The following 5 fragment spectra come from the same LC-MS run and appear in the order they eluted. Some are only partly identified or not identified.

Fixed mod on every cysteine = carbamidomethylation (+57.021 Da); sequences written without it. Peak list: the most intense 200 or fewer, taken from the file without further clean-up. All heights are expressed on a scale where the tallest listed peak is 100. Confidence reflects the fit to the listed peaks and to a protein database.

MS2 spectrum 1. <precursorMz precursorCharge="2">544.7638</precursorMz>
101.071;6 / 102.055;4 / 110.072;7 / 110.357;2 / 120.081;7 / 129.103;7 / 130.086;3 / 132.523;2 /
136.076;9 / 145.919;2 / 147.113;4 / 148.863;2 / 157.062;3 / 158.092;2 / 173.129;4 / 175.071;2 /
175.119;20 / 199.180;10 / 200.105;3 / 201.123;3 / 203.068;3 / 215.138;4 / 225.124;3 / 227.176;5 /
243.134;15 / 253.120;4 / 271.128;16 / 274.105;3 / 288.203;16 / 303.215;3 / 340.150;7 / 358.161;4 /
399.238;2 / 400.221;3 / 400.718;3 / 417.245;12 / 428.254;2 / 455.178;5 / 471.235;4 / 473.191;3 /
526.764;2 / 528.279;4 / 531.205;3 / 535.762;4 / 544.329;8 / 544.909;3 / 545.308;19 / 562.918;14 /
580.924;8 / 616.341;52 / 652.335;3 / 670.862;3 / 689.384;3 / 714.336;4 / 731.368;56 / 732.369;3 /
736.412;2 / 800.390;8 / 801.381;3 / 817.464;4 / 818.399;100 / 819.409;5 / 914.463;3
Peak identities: 175.119 [y_1+], 288.203 [y_2+], 417.245 [y_3+], 616.341 [y_5+], 731.368 [y_6+], 818.399 [y_7+], 271.128 [b_2+], 358.161 [b_3+], 473.191 [b_4+], 158.092 [y_1-NH3+], 399.238 [y_3-H2O+], 400.221 [y_3-NH3+], 528.279 [y_4-NH3+], 714.336 [y_6-NH3+], 800.390 [y_7-H2O+], 801.381 [y_7-NH3+], 914.463 [y_8-NH3+], 253.120 [b_2-H2O+], 340.150 [b_3-H2O+], 455.178 [b_4-H2O+], 243.134 [a_2+], 535.762 [precursor-H2O++], 173.129 [int IS-CO], 175.071 [int SD-CO], 201.123 [int IS], 203.068 [int SD], 274.105 [int SDA], 101.071 [imm. Q], 102.055 [imm. E], 732.369 [y_6+ M+1], 819.409 [y_7+ M+1]
Assignment: (fo)-EISDAQEIR, highly likely
Modifications: formylation on the N-terminus
Molecular formula: C44H73N13O19
Precursor mass error: -1.4 ppm
Source protein: External NADH-ubiquinone oxidoreductase 1, mitochondrial (NDE1, P40215)
Residues: 243-251

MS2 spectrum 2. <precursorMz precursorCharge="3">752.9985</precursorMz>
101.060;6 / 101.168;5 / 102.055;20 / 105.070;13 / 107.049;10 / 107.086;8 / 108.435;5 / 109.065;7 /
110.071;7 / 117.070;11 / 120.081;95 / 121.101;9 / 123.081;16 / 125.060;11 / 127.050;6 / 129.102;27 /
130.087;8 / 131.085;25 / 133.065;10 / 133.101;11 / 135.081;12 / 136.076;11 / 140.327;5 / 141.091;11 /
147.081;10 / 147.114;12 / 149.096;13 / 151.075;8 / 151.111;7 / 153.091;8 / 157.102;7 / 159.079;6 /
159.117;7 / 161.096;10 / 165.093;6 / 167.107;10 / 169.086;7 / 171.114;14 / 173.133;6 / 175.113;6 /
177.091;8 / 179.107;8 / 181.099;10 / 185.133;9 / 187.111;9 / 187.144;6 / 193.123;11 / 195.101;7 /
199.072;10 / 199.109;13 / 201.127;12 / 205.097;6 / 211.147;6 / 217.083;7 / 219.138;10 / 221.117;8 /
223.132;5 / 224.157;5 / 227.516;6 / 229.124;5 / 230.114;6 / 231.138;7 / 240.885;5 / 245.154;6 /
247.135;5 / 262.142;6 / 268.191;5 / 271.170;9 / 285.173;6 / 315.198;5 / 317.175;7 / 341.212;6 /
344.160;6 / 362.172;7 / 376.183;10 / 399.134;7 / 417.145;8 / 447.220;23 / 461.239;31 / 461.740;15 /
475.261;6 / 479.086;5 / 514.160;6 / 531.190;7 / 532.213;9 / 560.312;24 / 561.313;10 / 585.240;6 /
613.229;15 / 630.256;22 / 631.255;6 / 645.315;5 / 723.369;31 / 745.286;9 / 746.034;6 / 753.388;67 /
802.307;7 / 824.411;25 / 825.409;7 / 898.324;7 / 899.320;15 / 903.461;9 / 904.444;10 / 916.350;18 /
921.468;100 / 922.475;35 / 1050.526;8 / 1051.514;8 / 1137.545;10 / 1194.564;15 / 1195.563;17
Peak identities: 147.114 [y_1+], 262.142 [y_2+], 376.183 [y_3+], 447.220 [y_4+], 723.369 [y_6+], 824.411 [y_7+], 921.468 [y_8+], 461.239 [y_8++], 1137.545 [y_10+], 1194.564 [y_11+], 417.145 [b_4+], 531.190 [b_5+], 630.256 [b_6+], 745.286 [b_7+], 802.307 [b_8+], 916.350 [b_9+], 129.102 [y_1-H2O+], 130.087 [y_1-NH3+], 903.461 [y_8-H2O+], 904.444 [y_8-NH3+], 399.134 [b_4-H2O+], 514.160 [b_5-NH3+], 613.229 [b_6-NH3+], 899.320 [b_9-NH3+], 171.114 [int PT-CO], 181.099 [int PT-H2O], 199.072 [int SE-H2O], 199.109 [int PT], 205.097 [int FG], 217.083 [int SE], 344.160 [int PTY-H2O], 362.172 [int PTY], 102.055 [imm. E], 120.081 [imm. F], 136.076 [imm. Y], 461.740 [y_8++ M+1], 631.255 [b_6+ M+1], 825.409 [y_7+ M+1], 922.475 [y_8+ M+1], 1195.563 [y_11+ M+1]
Assignment: DGPM(ox)NVN(deam)GNFGSEPTYLANDK, highly likely
Modifications: oxidation on M4 and deamidation on N7
Molecular formula: C95H141N25O37S
Precursor mass error: +4.2 ppm
Source protein: Peroxisomal catalase A (CTA1, P15202)
Residues: 387-407

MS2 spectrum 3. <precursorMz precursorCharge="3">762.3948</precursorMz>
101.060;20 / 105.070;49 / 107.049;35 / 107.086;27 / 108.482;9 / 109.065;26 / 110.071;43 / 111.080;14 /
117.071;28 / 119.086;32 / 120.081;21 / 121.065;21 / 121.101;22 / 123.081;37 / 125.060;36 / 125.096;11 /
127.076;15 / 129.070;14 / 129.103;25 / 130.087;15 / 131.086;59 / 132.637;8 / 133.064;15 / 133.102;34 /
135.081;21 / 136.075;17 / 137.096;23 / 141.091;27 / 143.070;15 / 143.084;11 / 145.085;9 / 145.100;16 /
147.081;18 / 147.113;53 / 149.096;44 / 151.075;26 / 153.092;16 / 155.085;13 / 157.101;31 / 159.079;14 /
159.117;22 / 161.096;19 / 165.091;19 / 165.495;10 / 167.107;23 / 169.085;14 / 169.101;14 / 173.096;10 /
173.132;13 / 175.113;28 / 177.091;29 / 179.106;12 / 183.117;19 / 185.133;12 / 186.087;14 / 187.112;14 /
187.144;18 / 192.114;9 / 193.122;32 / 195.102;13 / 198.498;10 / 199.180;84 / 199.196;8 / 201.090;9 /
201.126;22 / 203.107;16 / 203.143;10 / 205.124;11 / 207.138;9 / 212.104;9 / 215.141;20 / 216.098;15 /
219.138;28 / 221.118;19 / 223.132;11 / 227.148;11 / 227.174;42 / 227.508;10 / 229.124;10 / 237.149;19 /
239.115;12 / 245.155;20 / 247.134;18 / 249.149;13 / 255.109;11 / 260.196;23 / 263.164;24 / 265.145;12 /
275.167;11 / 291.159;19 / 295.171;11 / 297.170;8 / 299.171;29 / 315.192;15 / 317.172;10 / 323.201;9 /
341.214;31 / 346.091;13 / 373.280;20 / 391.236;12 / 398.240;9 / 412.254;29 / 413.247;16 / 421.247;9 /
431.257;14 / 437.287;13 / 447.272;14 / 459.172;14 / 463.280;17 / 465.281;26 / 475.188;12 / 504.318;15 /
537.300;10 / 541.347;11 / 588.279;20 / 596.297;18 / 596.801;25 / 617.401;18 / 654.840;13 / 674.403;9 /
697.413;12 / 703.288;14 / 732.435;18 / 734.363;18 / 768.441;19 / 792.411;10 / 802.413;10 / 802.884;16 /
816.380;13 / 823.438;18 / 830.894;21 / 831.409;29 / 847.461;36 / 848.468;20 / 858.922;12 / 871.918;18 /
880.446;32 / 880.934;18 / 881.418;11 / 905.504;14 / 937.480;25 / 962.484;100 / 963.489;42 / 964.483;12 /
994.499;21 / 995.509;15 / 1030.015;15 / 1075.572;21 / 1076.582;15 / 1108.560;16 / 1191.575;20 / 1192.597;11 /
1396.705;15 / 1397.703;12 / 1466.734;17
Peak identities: 697.413 [y_5+], 768.441 [y_6+], 905.504 [y_7+], 734.363 [y_13++], 802.884 [y_14++], 831.409 [y_15++], 880.934 [y_16++], 937.480 [y_17++], 1030.015 [y_19++], 227.174 [b_2+], 341.214 [b_3+], 412.254 [b_4+], 871.918 [y_16-H2O++], 199.180 [a_2+], 110.071 [imm. H], 120.081 [imm. F], 136.075 [imm. Y]
Assignment: LINAIVGHAGDGN(deam)FHAFIVYR, about even

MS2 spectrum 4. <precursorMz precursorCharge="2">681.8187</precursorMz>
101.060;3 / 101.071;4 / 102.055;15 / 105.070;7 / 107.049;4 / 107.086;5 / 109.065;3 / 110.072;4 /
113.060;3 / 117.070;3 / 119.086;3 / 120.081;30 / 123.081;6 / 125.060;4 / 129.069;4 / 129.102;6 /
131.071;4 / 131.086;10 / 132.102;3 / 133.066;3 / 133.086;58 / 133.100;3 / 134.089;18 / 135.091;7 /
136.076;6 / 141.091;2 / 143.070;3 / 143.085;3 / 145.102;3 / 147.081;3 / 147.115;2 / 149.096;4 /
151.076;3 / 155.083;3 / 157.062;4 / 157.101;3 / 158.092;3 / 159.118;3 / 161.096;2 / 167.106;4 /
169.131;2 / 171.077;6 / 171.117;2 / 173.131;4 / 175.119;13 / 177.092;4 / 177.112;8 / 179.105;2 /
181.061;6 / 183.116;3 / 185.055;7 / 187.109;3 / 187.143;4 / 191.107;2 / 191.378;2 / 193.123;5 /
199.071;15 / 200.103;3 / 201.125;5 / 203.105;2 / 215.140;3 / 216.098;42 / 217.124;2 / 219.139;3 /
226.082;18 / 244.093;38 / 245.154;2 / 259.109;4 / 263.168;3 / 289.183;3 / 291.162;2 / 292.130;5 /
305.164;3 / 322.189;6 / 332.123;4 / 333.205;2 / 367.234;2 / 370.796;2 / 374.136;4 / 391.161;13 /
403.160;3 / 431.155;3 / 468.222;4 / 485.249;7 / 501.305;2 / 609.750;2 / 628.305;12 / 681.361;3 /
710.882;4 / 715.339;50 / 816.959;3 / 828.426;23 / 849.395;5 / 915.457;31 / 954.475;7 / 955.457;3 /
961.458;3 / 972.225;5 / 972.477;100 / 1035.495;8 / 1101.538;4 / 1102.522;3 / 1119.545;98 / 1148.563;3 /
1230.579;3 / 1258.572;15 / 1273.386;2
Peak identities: 175.119 [y_1+], 322.189 [y_2+], 485.249 [y_3+], 628.305 [y_4+], 715.339 [y_5+], 828.426 [y_6+], 915.457 [y_7+], 972.477 [y_8+], 1119.545 [y_9+], 244.093 [b_2+], 391.161 [b_3+], 158.092 [y_1-NH3+], 305.164 [y_2-NH3+], 468.222 [y_3-NH3+], 954.475 [y_8-H2O+], 955.457 [y_8-NH3+], 1101.538 [y_9-H2O+], 1102.522 [y_9-NH3+], 1230.579 [y_10-H2O+], 226.082 [b_2-H2O+], 374.136 [b_3-NH3+], 431.155 [b_4-NH3+], 216.098 [a_2+], 201.125 [int SL], 292.130 [int FGS], 102.055 [imm. E], 120.081 [imm. F], 136.076 [imm. Y]
Assignment: NEFGSLSE(me)YFR, highly likely
Modifications: methylation on E8
Molecular formula: C62H87N15O20
Precursor mass error: -1.7 ppm
Source protein: Mitochondrial inner membrane m-AAA protease component YTA10 (AFG3, P39925)
Residues: 102-112

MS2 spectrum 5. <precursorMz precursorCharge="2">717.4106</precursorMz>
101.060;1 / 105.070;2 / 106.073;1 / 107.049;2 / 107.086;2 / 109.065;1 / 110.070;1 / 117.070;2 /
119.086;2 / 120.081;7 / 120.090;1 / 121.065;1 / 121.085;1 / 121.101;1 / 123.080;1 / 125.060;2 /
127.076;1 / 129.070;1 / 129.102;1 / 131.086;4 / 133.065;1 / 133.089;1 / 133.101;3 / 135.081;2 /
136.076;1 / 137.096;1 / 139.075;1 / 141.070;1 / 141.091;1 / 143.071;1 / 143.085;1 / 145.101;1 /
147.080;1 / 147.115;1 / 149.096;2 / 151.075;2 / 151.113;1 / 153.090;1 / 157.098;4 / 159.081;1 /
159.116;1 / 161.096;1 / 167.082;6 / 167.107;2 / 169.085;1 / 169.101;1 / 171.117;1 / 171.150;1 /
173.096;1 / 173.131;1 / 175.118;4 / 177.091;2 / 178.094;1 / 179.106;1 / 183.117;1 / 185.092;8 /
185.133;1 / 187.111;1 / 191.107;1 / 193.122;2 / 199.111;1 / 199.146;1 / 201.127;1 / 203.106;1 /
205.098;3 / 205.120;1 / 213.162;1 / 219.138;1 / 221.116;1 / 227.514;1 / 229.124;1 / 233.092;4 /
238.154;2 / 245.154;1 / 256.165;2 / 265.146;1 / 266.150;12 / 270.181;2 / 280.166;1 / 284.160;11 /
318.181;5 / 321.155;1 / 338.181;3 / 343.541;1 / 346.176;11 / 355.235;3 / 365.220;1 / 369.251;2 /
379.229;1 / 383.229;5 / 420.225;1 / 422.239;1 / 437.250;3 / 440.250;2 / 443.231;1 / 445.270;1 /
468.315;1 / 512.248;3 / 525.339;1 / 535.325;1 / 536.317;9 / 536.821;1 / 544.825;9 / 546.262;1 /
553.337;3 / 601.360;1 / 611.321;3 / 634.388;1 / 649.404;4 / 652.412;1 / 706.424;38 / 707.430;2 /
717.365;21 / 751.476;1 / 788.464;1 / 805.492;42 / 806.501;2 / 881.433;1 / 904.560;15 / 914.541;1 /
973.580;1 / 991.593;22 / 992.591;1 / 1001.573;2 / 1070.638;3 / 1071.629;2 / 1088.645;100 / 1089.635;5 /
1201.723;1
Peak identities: 175.118 [y_1+], 338.181 [y_2+], 437.250 [y_3+], 536.317 [y_4+], 649.404 [y_5+], 706.424 [y_6+], 805.492 [y_7+], 904.560 [y_8+], 991.593 [y_9+], 1088.645 [y_10+], 544.825 [y_10++], 1201.723 [y_11+], 233.092 [b_2+], 346.176 [b_3+], 443.231 [b_4+], 321.155 [y_2-NH3+], 420.225 [y_3-NH3+], 788.464 [y_7-NH3+], 973.580 [y_9-H2O+], 1070.638 [y_10-H2O+], 512.248 [b_5-H2O+], 611.321 [b_6-H2O+], 205.098 [a_2+], 318.181 [a_3+], 129.102 [int VG-CO], 157.098 [int VG], 167.082 [int PS-H2O], 171.150 [int VV-CO], 185.092 [int PS], 199.146 [int VV], 256.165 [int VVG], 266.150 [int PSV-H2O], 270.181 [int VGI], 284.160 [int PSV], 369.251 [int VVGI], 383.229 [int PSVV], 440.250 [int PSVVG], 553.337 [int PSVVGI], 120.081 [imm. F], 136.076 [imm. Y], 121.085 [imm. F M+1], 707.430 [y_6+ M+1], 806.501 [y_7+ M+1], 992.591 [y_9+ M+1]
Assignment: (fo)-GFLPSVVGIVVYR, highly likely
Modifications: formylation on the N-terminus
Molecular formula: C69H108N16O17
Precursor mass error: -0.8 ppm
Source protein: ADP,ATP carrier protein 2 (PET9, P18239)
Residues: 192-204

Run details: Sample source (organism): Saccharomyces cerevisiae. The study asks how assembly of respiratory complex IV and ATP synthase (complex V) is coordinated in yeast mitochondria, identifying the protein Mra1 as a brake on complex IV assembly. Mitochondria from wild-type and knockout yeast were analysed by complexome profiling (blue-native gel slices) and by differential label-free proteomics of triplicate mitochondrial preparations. Sample details: material: mitochondria. Enzyme used for proteolysis: trypsin. MS instrument: Orbitrap Exploris 480.